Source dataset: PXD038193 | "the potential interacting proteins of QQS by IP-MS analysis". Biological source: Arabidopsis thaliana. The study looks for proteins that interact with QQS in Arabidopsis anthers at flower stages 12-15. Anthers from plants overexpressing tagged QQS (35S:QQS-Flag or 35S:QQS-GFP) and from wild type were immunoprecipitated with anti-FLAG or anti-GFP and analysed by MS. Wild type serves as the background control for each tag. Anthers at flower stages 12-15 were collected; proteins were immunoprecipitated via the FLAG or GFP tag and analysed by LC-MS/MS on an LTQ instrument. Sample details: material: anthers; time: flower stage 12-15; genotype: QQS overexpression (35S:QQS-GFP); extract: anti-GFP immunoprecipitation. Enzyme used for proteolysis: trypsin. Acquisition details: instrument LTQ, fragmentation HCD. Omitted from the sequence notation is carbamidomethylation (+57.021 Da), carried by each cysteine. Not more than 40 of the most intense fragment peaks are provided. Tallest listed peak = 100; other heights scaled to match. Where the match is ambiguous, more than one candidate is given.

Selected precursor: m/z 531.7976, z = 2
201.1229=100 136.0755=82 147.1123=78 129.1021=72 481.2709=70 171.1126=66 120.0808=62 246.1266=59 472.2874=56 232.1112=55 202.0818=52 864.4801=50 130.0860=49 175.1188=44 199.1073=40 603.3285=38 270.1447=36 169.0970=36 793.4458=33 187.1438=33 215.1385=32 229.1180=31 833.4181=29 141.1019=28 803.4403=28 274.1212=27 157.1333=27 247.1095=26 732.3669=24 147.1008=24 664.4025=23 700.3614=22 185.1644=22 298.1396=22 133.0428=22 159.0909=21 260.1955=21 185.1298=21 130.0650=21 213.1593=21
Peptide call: TPAEVYAALK
Est. probability: 99%
Alternative assignments: none
Formula: C49H79N11O15 | Bonds covered: 6 of 9 | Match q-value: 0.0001 | Measured neutral mass: 1061.581 Da | Residues whose order the peaks leave open: V5-A8
Peaks accounted for: 129.1021 is y1-18; 130.0860 is y1-17; 136.0755 is immonium Y; 147.1123 is y1; 171.1126 is a2; 199.1073 is b2; 260.1955 is y2; 270.1447 is b3; 298.1396 is internal PAE; 481.2709 is y9^2; 664.4025 is y6; 793.4458 is y7; 864.4801 is y8